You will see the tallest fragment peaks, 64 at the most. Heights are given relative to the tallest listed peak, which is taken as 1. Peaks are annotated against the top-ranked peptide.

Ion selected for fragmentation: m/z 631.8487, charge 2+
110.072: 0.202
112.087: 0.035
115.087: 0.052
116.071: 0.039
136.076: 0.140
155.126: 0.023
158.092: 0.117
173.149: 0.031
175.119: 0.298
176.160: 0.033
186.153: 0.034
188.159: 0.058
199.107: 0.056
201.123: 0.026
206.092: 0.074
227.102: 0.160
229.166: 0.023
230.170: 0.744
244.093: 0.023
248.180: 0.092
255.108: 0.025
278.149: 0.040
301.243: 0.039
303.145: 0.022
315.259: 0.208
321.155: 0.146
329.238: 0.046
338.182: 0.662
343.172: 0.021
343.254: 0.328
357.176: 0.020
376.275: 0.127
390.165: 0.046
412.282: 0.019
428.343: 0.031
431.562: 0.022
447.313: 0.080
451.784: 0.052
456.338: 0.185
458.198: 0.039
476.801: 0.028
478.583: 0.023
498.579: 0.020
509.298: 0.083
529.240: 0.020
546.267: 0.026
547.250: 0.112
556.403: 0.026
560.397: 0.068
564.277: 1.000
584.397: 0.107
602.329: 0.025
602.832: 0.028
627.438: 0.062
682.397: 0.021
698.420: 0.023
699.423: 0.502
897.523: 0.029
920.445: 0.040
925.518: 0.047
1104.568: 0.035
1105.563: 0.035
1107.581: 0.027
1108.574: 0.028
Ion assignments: {"564.28": "y4", "230.17": "whole tag", "338.18": "y2", "699.42": "b4", "343.25": "b1", "175.12": "y1", "315.26": "a1", "456.34": "b2", "227.10": "PE internal", "321.16": "y2-NH3", "136.08": "immonium Y", "158.09": "y1-NH3", "547.25": "y4-NH3", "584.40": "b3", "199.11": "PE-CO internal", "925.52": "b6", "390.17": "PEY internal", "920.45": "y7", "112.09": "immonium R-NH3", "428.34": "a2", "897.52": "a6", "546.27": "y4-H2O", "556.40": "a3", "244.09": "QD internal", "682.40": "b4-NH3", "357.18": "IQD internal"}
Rank 1: (tmt)-IIQDPEYR
Assignment confidence: near certain
Modifications: a TMT 6/10/11-plex tag on the N-terminus
Formula: C54[13C]4H92N13[15N]O17
Mass error: -3.2 ppm
Share of listed intensity explained: 75%
Cleavages seen: 6 of 7
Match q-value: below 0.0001
Source protein: Glycogen debranching enzyme (AGL, A8BQB4)
Measured neutral mass: 1261.683 Da
Order not shown by the fragments: P5-E6

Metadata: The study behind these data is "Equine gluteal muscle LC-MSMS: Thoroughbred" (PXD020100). This one is from Equus caballus. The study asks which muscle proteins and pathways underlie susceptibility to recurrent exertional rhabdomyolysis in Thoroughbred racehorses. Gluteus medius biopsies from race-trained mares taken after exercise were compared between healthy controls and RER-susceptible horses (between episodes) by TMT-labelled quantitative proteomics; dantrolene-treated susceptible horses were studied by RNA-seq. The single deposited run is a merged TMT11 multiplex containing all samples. The sample: strain: Thoroughbred; material: gluteus medius muscle; mixed groups: 5 RER-susceptible and 5 control horses in one TMT11 multiplex. The proteins underwent trypsin digestion. Instrument | Q Exactive HF.